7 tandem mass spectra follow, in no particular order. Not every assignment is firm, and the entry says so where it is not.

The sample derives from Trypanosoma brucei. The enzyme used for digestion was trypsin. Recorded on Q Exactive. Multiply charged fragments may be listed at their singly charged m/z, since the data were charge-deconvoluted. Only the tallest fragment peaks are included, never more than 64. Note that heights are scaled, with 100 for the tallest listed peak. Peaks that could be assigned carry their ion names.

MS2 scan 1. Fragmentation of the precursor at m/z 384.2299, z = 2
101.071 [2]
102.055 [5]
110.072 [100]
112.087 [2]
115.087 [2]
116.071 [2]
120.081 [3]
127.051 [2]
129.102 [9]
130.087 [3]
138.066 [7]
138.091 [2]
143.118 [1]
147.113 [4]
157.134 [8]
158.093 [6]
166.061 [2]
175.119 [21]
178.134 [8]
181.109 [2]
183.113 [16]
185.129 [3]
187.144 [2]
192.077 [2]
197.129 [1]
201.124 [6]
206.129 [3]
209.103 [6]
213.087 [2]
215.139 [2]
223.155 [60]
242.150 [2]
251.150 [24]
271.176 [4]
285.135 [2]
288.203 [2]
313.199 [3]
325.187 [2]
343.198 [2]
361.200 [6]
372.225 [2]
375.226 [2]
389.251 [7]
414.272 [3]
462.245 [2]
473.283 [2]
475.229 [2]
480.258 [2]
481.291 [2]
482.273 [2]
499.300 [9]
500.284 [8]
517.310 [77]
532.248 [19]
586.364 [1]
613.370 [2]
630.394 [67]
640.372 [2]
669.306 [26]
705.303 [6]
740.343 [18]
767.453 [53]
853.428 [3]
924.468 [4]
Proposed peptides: no peptide assigned

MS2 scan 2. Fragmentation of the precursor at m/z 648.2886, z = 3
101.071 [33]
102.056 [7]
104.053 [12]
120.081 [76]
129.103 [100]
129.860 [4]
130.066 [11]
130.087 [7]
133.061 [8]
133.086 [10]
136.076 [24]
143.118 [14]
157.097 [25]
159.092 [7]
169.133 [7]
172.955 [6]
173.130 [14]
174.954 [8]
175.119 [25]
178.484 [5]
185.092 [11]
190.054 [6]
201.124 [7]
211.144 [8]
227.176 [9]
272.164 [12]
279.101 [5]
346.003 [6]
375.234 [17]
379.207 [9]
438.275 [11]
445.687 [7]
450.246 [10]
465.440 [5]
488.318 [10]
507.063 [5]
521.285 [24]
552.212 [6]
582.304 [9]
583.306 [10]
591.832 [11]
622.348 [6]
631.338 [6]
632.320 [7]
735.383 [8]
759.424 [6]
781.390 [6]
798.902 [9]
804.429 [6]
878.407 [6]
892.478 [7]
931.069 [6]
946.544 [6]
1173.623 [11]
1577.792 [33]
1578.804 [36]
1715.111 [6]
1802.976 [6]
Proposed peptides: no peptide assigned

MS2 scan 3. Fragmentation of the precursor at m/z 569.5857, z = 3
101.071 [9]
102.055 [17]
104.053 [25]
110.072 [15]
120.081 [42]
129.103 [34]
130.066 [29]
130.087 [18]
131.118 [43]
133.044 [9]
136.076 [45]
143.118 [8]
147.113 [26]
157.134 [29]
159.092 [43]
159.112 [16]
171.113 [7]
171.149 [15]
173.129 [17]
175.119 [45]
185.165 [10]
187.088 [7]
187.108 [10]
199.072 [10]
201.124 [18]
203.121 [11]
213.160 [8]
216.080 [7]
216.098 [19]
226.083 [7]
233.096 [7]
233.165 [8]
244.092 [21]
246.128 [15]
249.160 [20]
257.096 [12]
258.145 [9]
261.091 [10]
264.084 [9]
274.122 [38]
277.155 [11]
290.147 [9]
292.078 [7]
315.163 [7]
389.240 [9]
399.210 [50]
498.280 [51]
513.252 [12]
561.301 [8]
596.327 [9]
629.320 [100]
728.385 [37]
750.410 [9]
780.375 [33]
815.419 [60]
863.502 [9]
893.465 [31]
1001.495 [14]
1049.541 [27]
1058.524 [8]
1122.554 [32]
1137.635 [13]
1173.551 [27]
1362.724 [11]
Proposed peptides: unidentified

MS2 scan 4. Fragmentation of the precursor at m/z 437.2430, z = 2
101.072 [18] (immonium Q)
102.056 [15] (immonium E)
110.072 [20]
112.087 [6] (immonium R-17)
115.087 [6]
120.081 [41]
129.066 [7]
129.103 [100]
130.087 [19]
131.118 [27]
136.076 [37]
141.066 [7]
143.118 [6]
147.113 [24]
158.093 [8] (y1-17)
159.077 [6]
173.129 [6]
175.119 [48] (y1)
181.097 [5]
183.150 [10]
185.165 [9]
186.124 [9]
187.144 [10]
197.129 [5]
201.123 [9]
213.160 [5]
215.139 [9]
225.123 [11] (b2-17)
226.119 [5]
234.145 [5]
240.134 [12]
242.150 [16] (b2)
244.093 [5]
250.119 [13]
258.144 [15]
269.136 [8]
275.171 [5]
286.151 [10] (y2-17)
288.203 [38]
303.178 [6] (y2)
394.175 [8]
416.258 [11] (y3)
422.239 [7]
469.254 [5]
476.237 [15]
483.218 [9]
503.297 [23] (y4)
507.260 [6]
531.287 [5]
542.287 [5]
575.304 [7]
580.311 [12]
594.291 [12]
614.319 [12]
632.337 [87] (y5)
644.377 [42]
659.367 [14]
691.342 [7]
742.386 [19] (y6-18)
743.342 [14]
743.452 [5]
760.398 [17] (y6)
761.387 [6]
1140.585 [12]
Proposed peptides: {"LQESLQR": "95%"}
Error: -0.2 ppm

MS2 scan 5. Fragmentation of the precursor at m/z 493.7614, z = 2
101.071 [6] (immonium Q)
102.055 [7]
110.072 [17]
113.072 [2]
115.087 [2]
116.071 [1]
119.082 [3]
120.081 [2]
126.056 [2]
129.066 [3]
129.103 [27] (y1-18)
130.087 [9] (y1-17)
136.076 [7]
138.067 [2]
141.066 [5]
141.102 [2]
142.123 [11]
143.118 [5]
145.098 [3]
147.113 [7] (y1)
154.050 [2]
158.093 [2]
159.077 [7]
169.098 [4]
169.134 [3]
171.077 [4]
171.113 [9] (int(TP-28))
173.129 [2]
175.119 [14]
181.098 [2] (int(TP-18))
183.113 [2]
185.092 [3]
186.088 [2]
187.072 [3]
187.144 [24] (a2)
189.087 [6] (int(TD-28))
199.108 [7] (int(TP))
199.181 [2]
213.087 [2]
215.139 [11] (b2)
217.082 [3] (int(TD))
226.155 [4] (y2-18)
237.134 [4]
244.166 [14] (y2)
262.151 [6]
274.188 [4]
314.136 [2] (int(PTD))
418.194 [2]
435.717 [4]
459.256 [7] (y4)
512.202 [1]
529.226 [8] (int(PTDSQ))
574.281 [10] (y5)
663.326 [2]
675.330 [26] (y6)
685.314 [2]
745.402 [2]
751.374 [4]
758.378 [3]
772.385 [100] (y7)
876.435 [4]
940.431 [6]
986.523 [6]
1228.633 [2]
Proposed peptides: {"ITPTDSQPK": "98%"}
Error: +0.2 ppm

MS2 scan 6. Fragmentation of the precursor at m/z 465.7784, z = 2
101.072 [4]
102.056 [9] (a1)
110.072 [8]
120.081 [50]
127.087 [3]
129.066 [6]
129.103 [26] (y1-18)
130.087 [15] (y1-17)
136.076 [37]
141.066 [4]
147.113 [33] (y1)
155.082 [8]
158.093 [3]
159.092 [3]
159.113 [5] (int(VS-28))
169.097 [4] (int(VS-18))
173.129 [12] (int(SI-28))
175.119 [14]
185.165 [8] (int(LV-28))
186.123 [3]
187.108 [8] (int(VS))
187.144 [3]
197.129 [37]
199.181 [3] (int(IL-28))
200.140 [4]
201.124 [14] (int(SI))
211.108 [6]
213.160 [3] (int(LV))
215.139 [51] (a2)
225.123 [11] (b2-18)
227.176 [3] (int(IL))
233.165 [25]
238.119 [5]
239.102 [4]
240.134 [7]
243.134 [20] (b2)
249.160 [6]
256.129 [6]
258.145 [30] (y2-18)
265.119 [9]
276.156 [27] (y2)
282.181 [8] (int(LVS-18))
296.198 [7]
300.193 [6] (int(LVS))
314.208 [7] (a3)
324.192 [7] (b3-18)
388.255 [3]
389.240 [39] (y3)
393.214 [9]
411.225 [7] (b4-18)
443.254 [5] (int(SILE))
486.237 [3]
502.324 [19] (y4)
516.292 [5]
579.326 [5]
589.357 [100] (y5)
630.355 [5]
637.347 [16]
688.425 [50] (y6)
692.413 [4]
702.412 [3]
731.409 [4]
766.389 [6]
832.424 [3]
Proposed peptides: {"ELVSILEK": "98%"}
Error: -1.2 ppm

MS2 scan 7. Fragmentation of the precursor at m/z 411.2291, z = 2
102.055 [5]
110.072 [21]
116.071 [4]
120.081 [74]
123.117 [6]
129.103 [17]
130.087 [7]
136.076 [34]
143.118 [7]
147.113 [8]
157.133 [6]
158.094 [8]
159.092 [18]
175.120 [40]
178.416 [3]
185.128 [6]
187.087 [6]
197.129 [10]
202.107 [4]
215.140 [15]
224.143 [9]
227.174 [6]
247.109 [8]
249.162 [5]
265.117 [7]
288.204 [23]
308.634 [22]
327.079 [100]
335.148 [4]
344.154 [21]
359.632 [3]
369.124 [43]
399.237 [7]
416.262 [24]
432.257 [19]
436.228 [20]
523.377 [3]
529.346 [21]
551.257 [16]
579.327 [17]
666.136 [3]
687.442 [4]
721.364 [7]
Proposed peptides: unidentified